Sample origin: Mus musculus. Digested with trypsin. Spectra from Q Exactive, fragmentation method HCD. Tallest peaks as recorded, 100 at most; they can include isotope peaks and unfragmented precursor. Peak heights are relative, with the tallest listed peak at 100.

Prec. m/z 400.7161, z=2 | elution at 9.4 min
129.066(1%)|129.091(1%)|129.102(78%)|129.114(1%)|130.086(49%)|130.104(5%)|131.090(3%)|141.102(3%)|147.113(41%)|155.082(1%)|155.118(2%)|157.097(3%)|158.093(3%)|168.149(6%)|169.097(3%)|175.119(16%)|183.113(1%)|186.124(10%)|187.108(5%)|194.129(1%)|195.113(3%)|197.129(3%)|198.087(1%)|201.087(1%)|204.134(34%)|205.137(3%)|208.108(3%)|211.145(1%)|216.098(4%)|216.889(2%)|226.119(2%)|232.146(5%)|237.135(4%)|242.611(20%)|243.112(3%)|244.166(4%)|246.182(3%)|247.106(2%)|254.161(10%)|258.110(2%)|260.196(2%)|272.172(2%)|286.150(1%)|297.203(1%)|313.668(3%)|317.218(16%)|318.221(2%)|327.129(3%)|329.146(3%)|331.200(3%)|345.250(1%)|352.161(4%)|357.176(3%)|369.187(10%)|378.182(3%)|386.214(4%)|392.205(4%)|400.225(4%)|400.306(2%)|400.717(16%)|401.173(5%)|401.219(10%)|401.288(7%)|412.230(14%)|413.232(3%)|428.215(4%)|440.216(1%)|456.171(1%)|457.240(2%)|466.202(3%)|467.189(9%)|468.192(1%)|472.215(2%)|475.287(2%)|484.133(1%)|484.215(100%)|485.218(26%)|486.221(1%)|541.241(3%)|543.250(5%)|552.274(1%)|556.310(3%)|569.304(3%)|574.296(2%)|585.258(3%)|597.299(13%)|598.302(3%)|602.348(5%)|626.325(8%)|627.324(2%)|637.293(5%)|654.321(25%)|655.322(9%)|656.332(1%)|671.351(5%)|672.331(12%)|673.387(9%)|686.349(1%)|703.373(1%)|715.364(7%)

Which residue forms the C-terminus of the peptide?
That is lysine (K).

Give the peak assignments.
y1: 147.113
y2: 204.134
y3: 317.218
y6: 703.373
b2: 254.161
b3: 369.187
b4: 484.215
b4++: 242.611
b5: 597.299
b6: 654.321
y1-H2O: 129.102
y1-NH3: 130.086
y2-H2O: 186.124
y2-NH3: 187.108
y6-NH3: 686.349
b2-NH3: 237.135
b3-NH3: 352.161
b4-H2O: 466.202
b4-NH3: 467.189
b6-NH3: 637.293
a5: 569.304
a6: 626.325
precursor-NH3++: 392.205
precursor++: 400.717
R immonium: 129.114
y1-H2O isotope: 130.104
y1-NH3 isotope: 131.090
y2 isotope: 205.137
b4++ isotope: 243.112
y3 isotope: 318.221
precursor++ isotope: 401.219
b4-NH3 isotope: 468.192
b4 isotope: 485.218
b4 2nd isotope: 486.221
b5 isotope: 598.302
a6 isotope: 627.324
b6 isotope: 655.322

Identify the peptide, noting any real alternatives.
PRDDLGK (firm)

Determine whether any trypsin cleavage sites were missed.
n = 1; after R2.